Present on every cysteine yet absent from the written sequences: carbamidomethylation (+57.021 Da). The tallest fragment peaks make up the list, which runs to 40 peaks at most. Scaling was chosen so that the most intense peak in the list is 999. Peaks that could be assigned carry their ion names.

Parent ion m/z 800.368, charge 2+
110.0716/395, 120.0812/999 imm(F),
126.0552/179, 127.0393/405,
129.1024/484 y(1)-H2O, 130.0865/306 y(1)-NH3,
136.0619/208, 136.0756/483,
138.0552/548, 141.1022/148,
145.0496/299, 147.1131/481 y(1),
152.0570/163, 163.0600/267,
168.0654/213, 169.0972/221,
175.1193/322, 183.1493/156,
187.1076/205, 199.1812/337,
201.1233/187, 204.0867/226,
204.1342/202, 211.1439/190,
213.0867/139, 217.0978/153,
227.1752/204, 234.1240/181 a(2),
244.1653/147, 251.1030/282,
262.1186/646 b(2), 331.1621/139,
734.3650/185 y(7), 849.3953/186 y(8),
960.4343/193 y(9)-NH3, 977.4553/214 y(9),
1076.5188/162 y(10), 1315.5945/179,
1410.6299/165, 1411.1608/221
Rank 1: FNFDVQDSDQSGLK (probable)
Molecular formula: C69H102N18O26
Intensity explained: 37%
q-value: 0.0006
Protein: Very Early Transcript (vet-2, O61775)
Residues: 664-677

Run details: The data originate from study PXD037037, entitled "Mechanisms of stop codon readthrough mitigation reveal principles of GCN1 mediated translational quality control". The study covers Caenorhabditis elegans and Homo sapiens. enzyme=trypsin. The measurements used Q Exactive HF as the mass spectrometer and HCD for fragmentation.